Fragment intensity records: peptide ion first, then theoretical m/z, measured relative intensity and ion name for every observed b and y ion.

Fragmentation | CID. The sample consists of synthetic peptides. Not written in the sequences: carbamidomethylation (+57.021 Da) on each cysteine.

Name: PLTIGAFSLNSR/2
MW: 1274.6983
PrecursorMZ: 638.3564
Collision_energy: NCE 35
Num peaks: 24
211.144 9 b(2)
262.151 8 y(2)
312.192 18 b(3)
362.193 1 y(6)²⁺
376.194 12 y(3)
425.276 10 b(4)
426.222 2 y(8)²⁺
482.297 4 b(5)
489.278 9 y(4)
533.288 6 y(10)²⁺
553.334 13 b(6)
576.310 22 y(5)
589.830 2 y(11)²⁺
700.403 8 b(7)
723.378 33 y(6)
787.435 5 b(8)
794.416 23 y(7)
851.437 100 y(8)
900.519 5 b(9)
964.521 32 y(9)
1014.562 6 b(10)
1065.569 56 y(10)
1101.594 2 b(11)
1178.653 3 y(11)

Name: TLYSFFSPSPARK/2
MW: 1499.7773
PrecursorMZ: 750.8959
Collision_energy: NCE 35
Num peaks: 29
215.139 2 b(2)
303.214 2 y(2)
328.198 1 y(6)²⁺
374.251 2 y(3)
378.202 4 b(3)
445.248 3 y(8)²⁺
465.234 5 b(4)
471.304 15 y(4)
518.782 5 y(9)²⁺
558.336 6 y(5)
562.298 22 y(10)²⁺
612.303 4 b(5)
643.830 94 y(11)²⁺
655.389 93 y(6)
677.843 3 b(12)²⁺
700.372 9 y(12)²⁺
742.421 100 y(7)
759.371 2 b(6)
846.403 6 b(7)
889.489 75 y(8)
943.456 2 b(8)
1030.488 3 b(9)
1036.557 30 y(9)
1123.589 37 y(10)
1127.541 1 b(10)
1198.578 1 b(11)
1286.653 19 y(11)
1354.679 8 b(12)
1399.737 1 y(12)

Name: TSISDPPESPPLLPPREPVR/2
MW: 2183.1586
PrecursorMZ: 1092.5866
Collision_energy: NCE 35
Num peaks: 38
371.240 1 y(3)
389.203 1 b(4)
500.283 1 y(4)
587.359 1 y(10)²⁺
601.283 1 b(6)
635.885 1 y(11)²⁺
656.384 1 y(5)
679.401 3 y(12)²⁺
743.922 2 y(13)²⁺
753.437 1 y(6)
792.449 1 y(14)²⁺
827.378 1 b(8)
840.975 100 y(15)²⁺
842.949 1 b(16)²⁺
850.489 1 y(7)
898.489 1 y(16)²⁺
907.470 1 b(17)²⁺
914.410 1 b(9)
942.005 1 y(17)²⁺
955.997 1 b(18)²⁺
963.573 1 y(8)
998.547 1 y(18)²⁺
1005.531 1 b(19)²⁺
1011.463 1 b(10)
1042.063 1 y(19)²⁺
1076.657 1 y(9)
1108.516 1 b(11)
1173.710 1 y(10)
1221.600 1 b(12)
1270.763 1 y(11)
1334.684 1 b(13)
1357.795 1 y(12)
1431.737 1 b(14)
1486.838 1 y(13)
1684.891 1 b(16)
1795.970 1 y(16)
1813.933 1 b(17)
1883.002 1 y(17)

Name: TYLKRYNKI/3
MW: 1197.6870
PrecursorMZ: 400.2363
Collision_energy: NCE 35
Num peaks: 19
132.102 2 y(1)
260.197 1 y(2)
265.118 10 b(2)
269.155 1 y(4)²⁺
331.703 1 b(5)²⁺
347.206 2 y(5)²⁺
378.202 3 b(3)
411.253 11 y(6)²⁺
467.795 100 y(7)²⁺
470.256 2 b(7)²⁺
506.297 1 b(4)
534.303 32 b(8)²⁺
537.303 1 y(4)
549.327 20 y(8)²⁺
662.398 1 b(5)
693.404 1 y(5)
821.499 1 y(6)
825.462 1 b(6)
939.505 1 b(7)

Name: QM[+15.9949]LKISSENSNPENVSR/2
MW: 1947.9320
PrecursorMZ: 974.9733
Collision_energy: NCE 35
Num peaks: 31
361.219 6 y(3)
389.185 2 b(3)
475.262 30 y(4)
508.741 1 y(9)²⁺
517.280 2 b(4)
524.261 4 b(9)²⁺
573.263 1 y(10)²⁺
604.305 9 y(5)
630.364 14 b(5)
660.295 4 y(12)²⁺
673.324 1 b(12)²⁺
701.358 81 y(6)
717.396 3 b(6)
737.846 2 b(13)²⁺
804.428 4 b(7)
815.401 18 y(7)
837.426 26 y(15)²⁺
844.401 11 b(15)²⁺
902.433 18 y(8)
1016.476 41 y(9)
1047.514 5 b(9)
1145.518 15 y(10)
1232.550 33 y(11)
1248.589 11 b(11)
1319.582 100 y(12)
1345.642 3 b(12)
1432.666 40 y(13)
1474.684 5 b(13)
1588.727 1 b(14)
1673.845 13 y(15)
1774.828 2 b(16)

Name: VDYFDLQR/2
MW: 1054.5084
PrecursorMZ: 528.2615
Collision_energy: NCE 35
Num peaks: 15
175.119 8 y(1)
215.103 29 b(2)
266.148 1 y(4)²⁺
303.178 11 y(2)
339.682 1 y(5)²⁺
378.166 24 b(3)
416.262 30 y(3)
421.214 48 y(6)²⁺
531.289 5 y(4)
640.261 9 b(5)
678.357 63 y(5)
753.345 6 b(6)
841.420 100 y(6)
881.404 9 b(7)
956.447 15 y(7)

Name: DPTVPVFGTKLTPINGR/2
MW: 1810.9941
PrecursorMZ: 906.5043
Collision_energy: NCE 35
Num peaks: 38
314.135 1 b(3)
346.183 1 y(3)
413.203 1 b(4)
459.267 1 y(4)
500.301 1 y(9)²⁺
510.256 1 b(5)
528.812 1 y(10)²⁺
556.320 7 y(5)
578.324 1 b(11)²⁺
602.346 2 y(11)²⁺
609.324 1 b(6)
657.368 5 y(6)
677.374 1 b(13)²⁺
700.406 41 y(13)²⁺
749.941 2 y(14)²⁺
756.393 2 b(7)
770.452 5 y(7)
800.464 7 y(15)²⁺
813.414 2 b(8)
819.448 2 b(16)²⁺
848.991 100 y(16)²⁺
898.547 13 y(8)
914.462 1 b(9)
999.595 2 y(9)
1042.557 1 b(10)
1056.616 5 y(10)
1155.641 2 b(11)
1203.684 2 y(11)
1256.688 3 b(12)
1302.753 1 y(12)
1353.741 1 b(13)
1399.806 22 y(13)
1466.825 1 b(14)
1498.874 1 y(14)
1580.868 1 b(15)
1599.922 1 y(15)
1637.890 1 b(16)
1696.974 1 y(16)

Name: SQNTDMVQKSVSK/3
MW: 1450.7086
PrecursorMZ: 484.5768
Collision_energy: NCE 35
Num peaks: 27
147.113 1 y(1)
216.098 10 b(2)
234.145 1 y(2)
274.674 1 y(5)²⁺
330.141 1 b(3)
333.213 1 y(3)
338.703 1 y(6)²⁺
388.237 1 y(7)²⁺
420.245 1 y(4)
431.188 1 b(4)
453.758 6 y(8)²⁺
511.271 3 y(9)²⁺
546.215 1 b(5)
548.340 1 y(5)
561.795 11 y(10)²⁺
609.793 12 b(11)²⁺
618.816 100 y(11)²⁺
653.309 1 b(12)²⁺
676.399 1 y(6)
677.256 1 b(6)
682.846 1 y(12)²⁺
775.467 1 y(7)
776.324 1 b(7)
904.383 1 b(8)
906.508 1 y(8)
1021.535 1 y(9)
1032.478 1 b(9)

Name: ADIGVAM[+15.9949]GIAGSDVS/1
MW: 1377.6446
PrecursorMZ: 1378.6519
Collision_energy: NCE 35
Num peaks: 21
407.177 1 y(4)
456.245 1 b(5)
464.199 1 y(5)
527.282 1 b(6)
535.236 2 y(6)
648.320 2 y(7)
674.318 7 b(7)
705.341 4 y(8)
731.339 5 b(8)
844.423 37 b(9)
852.377 11 y(9)
915.460 33 b(10)
923.414 19 y(10)
972.482 11 b(11)
1022.482 2 y(11)
1059.514 16 b(12)
1079.504 10 y(12)
1174.541 32 b(13)
1192.588 11 y(13)
1273.609 100 b(14)
1307.615 1 y(14)

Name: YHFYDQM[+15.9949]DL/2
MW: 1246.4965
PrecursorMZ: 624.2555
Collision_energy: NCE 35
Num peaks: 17
247.129 15 y(2)
301.130 8 b(2)
394.164 13 y(3)
427.677 1 b(6)²⁺
448.198 9 b(3)
501.195 13 b(7)²⁺
522.223 10 y(4)
558.708 100 b(8)²⁺
611.261 20 b(4)
637.250 9 y(5)
726.288 19 b(5)
800.313 4 y(6)
854.347 21 b(6)
947.382 7 y(7)
1001.382 32 b(7)
1084.440 1 y(8)
1116.409 15 b(8)